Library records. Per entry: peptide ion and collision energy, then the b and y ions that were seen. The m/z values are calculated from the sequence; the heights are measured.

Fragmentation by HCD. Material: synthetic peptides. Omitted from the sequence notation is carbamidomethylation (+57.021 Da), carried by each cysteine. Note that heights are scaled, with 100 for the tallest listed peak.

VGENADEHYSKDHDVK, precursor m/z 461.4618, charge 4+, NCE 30
147.1128 → 29 "y1"
157.0972 → 23 "b2"
246.1812 → 81 "y2"
249.6372 → 3 "y4 2+"
307.1506 → 4 "y5 2+"
481.8882 → 6 "y12 3+"
496.2458 → 7 "y8 2+"
498.2671 → 18 "y4"
519.9025 → 10 "y13 3+"
533.2220 → 5 "b14 3+"
564.7753 → 17 "y9 2+"
581.9238 → 16 "y15 3+"
629.2966 → 19 "y10 2+"
686.8101 → 33 "y11 2+"
722.3286 → 41 "y12 2+"
779.3500 → 100 "y13 2+"
828.4210 → 8 "y7"
991.4843 → 7 "y8"

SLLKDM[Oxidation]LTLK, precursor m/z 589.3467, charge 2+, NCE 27
147.1128 → 15 "y1"
201.1234 → 34 "b2"
260.1969 → 10 "y2"
314.2074 → 8 "b3"
361.2445 → 4 "y3"
432.7466 → 13 "y7 2+"
459.7519 → 4 "b8 2+"
474.3286 → 1 "y4"
489.2886 → 100 "y8 2+"
545.8307 → 6 "y9 2+"
621.3640 → 8 "y5"
704.3647 → 2 "b6"
736.3909 → 25 "y6"
817.4488 → 4 "b7"
864.4859 → 27 "y7"
918.4965 → 6 "b8"
977.5700 → 27 "y8"
1031.5806 → 6 "b9"

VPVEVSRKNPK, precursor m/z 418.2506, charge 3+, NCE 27
147.1128 → 1 "y1"
197.1284 → 6 "b2"
244.1656 → 4 "y2"
296.1969 → 1 "b3"
358.2085 → 1 "y3"
365.2219 → 1 "y6 2+"
414.7561 → 3 "y7 2+"
425.2395 → 1 "b4"
479.2774 → 17 "y8 2+"
486.3035 → 1 "y4"
505.2931 → 1 "b9 2+"
528.8116 → 40 "y9 2+"
577.3380 → 100 "y10 2+"
642.4045 → 1 "y5"
729.4366 → 1 "y6"
828.5050 → 1 "y7"
957.5476 → 2 "y8"
1056.6160 → 1 "y9"

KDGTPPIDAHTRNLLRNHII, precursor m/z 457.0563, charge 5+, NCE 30
132.1019 → 36 "y1"
244.1292 → 26 "b2"
245.1860 → 13 "y2"
250.1292 → 6 "b5 2+"
301.1506 → 6 "b3"
382.2449 → 4 "y3"
402.1983 → 76 "b4"
486.6198 → 9 "y12 3+"
499.2511 → 53 "b5"
524.9621 → 43 "y13 3+"
562.6568 → 27 "y14 3+"
574.8542 → 20 "y9 2+"
595.0077 → 53 "y15 3+"
625.3780 → 10 "y10 2+"
627.3586 → 10 "y16 3+"
652.3889 → 5 "y5"
693.9075 → 16 "y11 2+"
729.4260 → 33 "y12 2+"
786.9395 → 100 "y13 2+"
843.4815 → 26 "y14 2+"

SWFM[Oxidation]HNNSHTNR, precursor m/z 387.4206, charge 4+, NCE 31
175.1190 → 41 "y1"
264.1379 → 15 "y4 2+"
274.1186 → 27 "b2"
289.1619 → 15 "y2"
307.6539 → 6 "y5 2+"
327.1533 → 30 "y8 3+"
364.6754 → 6 "y6 2+"
376.1651 → 7 "y9 3+"
390.2096 → 98 "y3"
420.1735 → 6 "b10 3+"
421.6968 → 27 "y7 2+"
425.1879 → 20 "y10 3+"
490.2263 → 100 "y8 2+"
527.2685 → 39 "y4"
563.7440 → 13 "y9 2+"
614.3005 → 19 "y5"
637.2782 → 5 "y10 2+"
728.3434 → 31 "y6"
842.3864 → 54 "y7"
979.4453 → 8 "y8"

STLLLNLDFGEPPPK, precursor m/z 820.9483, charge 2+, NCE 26
147.1128 → 1 "y1"
189.0870 → 4 "b2"
244.1656 → 7 "y2"
302.1711 → 38 "b3"
341.2183 → 18 "y3"
415.2551 → 35 "b4"
438.2711 → 100 "y4"
528.3392 → 12 "b5"
557.2824 → 1 "y10 2+"
567.3137 → 4 "y5"
613.8244 → 2 "y11 2+"
624.3351 → 12 "y6"
642.3821 → 6 "b6"
670.3665 → 2 "y12 2+"
726.9085 → 3 "y13 2+"
755.4662 → 8 "b7"
771.4036 → 17 "y7"
870.4931 → 3 "b8"
886.4305 → 43 "y8"
999.5146 → 27 "y9"
1017.5615 → 1 "b9"
1074.5830 → 2 "b10"
1113.5575 → 62 "y10"
1203.6256 → 4 "b11"
1226.6416 → 41 "y11"
1300.6783 → 1 "b12"
1339.7256 → 10 "y12"
1397.7311 → 1 "b13"
1452.8097 → 2 "y13"

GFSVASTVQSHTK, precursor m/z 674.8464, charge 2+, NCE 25
147.1128 → 7 "y1"
205.0972 → 18 "b2"
248.1605 → 12 "y2"
292.1292 → 37 "b3"
385.2194 → 8 "y3"
391.1976 → 15 "b4"
400.7167 → 1 "y7 2+"
444.2327 → 20 "y8 2+"
462.2347 → 12 "b5"
472.2514 → 20 "y4"
479.7513 → 14 "y9 2+"
529.2855 → 24 "y10 2+"
549.2667 → 3 "b6"
572.8015 → 58 "y11 2+"
600.3100 → 24 "y5"
646.3357 → 4 "y12 2+"
650.3144 → 2 "b7"
699.3784 → 24 "y6"
749.3828 → 2 "b8"
800.4261 → 28 "y7"
877.4414 → 2 "b9"
887.4581 → 87 "y8"
958.4952 → 100 "y9"
964.4734 → 1 "b10"
1057.5636 → 12 "y10"
1101.5323 → 4 "b11"
1144.5957 → 15 "y11"
1202.5801 → 4 "b12"

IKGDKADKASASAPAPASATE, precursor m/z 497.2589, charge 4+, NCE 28
148.0604 → 100 "y1"
242.1863 → 10 "b2"
249.1081 → 54 "y2"
299.2078 → 1 "b3"
307.1870 → 1 "b6 2+"
320.1452 → 2 "y3"
362.5365 → 1 "b11 3+"
391.5472 → 1 "b12 3+"
407.1772 → 1 "y4"
414.2347 → 5 "b4"
415.2262 → 10 "b13 3+"
428.7480 → 1 "b8 2+"
447.5771 → 18 "b14 3+"
464.2665 → 3 "b9 2+"
471.2562 → 17 "b15 3+"
503.6071 → 12 "b16 3+"
507.7826 → 2 "b10 2+"
527.2861 → 6 "b17 3+"
542.3297 → 2 "b5"
543.3011 → 7 "b11 2+"
556.2968 → 7 "b18 3+"
563.2759 → 1 "y18 3+"
575.2672 → 18 "y6"
579.9758 → 1 "b19 3+"
586.8171 → 9 "b12 2+"
613.6584 → 2 "b20 3+"
622.3357 → 69 "b13 2+"
646.3043 → 2 "y7"
670.8621 → 6 "b14 2+"
706.3806 → 98 "b15 2+"
728.3937 → 3 "b7"
743.3570 → 3 "y8"
754.9070 → 1 "b16 2+"
790.4255 → 14 "b17 2+"
833.9416 → 7 "b18 2+"
844.4103 → 1 "y18 2+"
856.4887 → 1 "b8"
869.4601 → 5 "b19 2+"
927.5258 → 1 "b9"
1085.5950 → 1 "b11"
1172.6270 → 1 "b12"
1243.6641 → 2 "b13"
1411.7540 → 1 "b15"

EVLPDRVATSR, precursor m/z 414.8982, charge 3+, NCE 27
175.1190 → 1 "y1"
229.1183 → 3 "b2"
262.1510 → 1 "y2"
345.2063 → 5 "y6 2+"
363.1987 → 2 "y3"
402.7198 → 6 "y7 2+"
434.2358 → 1 "y4"
451.2462 → 100 "y8 2+"
507.7882 → 30 "y9 2+"
533.3042 → 1 "y5"
557.3224 → 2 "y10 2+"

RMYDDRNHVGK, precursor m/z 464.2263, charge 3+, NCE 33
147.1128 → 30 "y1"
204.1343 → 66 "y2"
288.1489 → 4 "b2"
303.2027 → 14 "y3"
355.7065 → 4 "y6 2+"
413.2199 → 34 "y7 2+"
419.1872 → 10 "b6 2+"
476.2087 → 33 "b7 2+"
544.7382 → 100 "b8 2+"
566.2391 → 74 "b4"
594.2723 → 20 "b9 2+"
622.7831 → 25 "b10 2+"
681.2661 → 11 "b5"

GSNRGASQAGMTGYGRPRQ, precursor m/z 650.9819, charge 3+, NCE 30
145.0608 → 7 "b2"
147.0764 → 25 "y1"
388.7117 → 7 "y6 2+"
400.2303 → 59 "y3"
415.1992 → 45 "b9 2+"
415.2048 → 45 "b4"
443.7099 → 25 "b10 2+"
467.7463 → 10 "y8 2+"
509.2302 → 19 "b11 2+"
533.2665 → 7 "y9 2+"
559.7540 → 19 "b12 2+"
561.7773 → 18 "y10 2+"
597.2958 → 65 "y11 2+"
630.2954 → 44 "b7"
661.3251 → 16 "y12 2+"
704.8411 → 42 "y13 2+"
740.3597 → 21 "y14 2+"
758.3540 → 24 "b8"
768.8704 → 100 "y15 2+"
776.3577 → 61 "b16 2+"
829.3911 → 19 "b9"
833.4377 → 14 "y7"
886.4126 → 55 "b10"
934.4854 → 10 "y8"
1017.4531 → 18 "b11"

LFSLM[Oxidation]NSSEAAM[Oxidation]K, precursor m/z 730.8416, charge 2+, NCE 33
147.1128 → 100 "y1"
261.1598 → 94 "b2"
294.1482 → 83 "y2"
348.1918 → 69 "b3"
365.1853 → 50 "y3"
436.2224 → 36 "y4"
652.2971 → 55 "y6"
739.3291 → 60 "y7"
853.3720 → 93 "y8"
1000.4074 → 45 "y9"
1200.5236 → 62 "y11"

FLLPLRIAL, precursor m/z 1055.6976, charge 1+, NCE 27
682.4610 → 24 "y6"
740.4818 → 100 "b6"
853.5658 → 30 "b7"
924.6029 → 50 "b8"